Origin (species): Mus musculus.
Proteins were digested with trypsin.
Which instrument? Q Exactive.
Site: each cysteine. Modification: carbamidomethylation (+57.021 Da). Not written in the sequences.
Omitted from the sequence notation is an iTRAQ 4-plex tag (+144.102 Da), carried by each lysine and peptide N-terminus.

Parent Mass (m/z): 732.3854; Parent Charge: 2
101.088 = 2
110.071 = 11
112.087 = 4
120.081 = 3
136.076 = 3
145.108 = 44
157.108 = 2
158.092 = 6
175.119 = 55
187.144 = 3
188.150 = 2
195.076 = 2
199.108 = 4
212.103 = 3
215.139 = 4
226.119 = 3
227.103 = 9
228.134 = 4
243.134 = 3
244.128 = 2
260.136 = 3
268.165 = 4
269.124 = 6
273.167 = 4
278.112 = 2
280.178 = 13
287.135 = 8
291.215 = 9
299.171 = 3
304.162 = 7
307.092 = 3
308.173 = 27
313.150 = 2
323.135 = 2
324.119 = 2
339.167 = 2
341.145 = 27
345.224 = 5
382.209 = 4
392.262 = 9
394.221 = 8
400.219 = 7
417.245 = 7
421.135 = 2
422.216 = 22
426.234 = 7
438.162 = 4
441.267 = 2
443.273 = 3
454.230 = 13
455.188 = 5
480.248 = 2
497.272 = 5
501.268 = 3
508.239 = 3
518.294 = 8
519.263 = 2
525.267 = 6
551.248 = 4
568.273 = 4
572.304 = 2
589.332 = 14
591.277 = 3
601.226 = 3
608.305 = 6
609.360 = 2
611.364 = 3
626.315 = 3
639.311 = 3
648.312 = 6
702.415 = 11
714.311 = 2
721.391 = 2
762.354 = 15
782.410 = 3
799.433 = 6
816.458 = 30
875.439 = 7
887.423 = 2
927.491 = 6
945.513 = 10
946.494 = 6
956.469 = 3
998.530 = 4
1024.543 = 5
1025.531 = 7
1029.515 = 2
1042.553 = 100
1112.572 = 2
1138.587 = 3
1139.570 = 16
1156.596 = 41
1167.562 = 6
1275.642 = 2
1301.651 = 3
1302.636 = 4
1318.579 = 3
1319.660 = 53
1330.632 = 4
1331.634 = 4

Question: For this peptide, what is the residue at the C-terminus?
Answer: It is arginine (R).

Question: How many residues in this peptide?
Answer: The peptide has 11 residues.

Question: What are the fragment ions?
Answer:
y1 +R: 175.119
y2 +E: 304.162
y3 +L: 417.245
y4 +T: 518.294
y5 +A: 589.332
y6 +L: 702.415
y7 +N: 816.458
y9 +PE: 1042.553
y10 +N: 1156.596
b1 +Y: 308.173
b2 +N: 422.216
b4 +PE: 648.312
b5 +N: 762.354
b6 +L: 875.439
y1-H2O: 157.108
y1-NH3: 158.092
y2-NH3: 287.135
y3-NH3: 400.219
y4-NH3: 501.268
y5-NH3: 572.304
y7-NH3: 799.433
y8-H2O: 927.491
y9-H2O: 1024.543
y9-NH3: 1025.531
y10-H2O: 1138.587
y10-NH3: 1139.570
b8-H2O: 1029.515
a1: 280.178
a2: 394.221
int(TL-CO): 187.144
int(PE-CO): 199.108
int(NP): 212.103
int(TL): 215.139
int(PE): 227.103
int(NL): 228.134
int(LE): 243.134
int(NLA): 299.171
int(NPE-H2O): 323.135
int(NPE): 341.145
int(PENL): 454.230
int(NPEN): 455.188
int(PENLA): 525.267
int(PENLAT): 626.315
imm R-NH3: 112.087
imm Y: 136.076
cleaved tag: 145.108

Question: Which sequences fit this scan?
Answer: YNPENLATLER - 0.99

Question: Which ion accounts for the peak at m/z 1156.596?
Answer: m/z 1156.596 is identified as y10, representing the last 10 residues (NPENLATLER), charge 1+.

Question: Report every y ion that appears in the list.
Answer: y1, y2, y3, y4, y5, y6, y7, y9 and y10.

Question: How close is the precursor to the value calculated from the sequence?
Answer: +1.7 ppm, based on a calculated m/z of 732.3842.

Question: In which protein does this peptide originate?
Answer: Eukaryotic translation initiation factor 3 subunit K (Eif3k, Q9DBZ5), residues 21 to 31.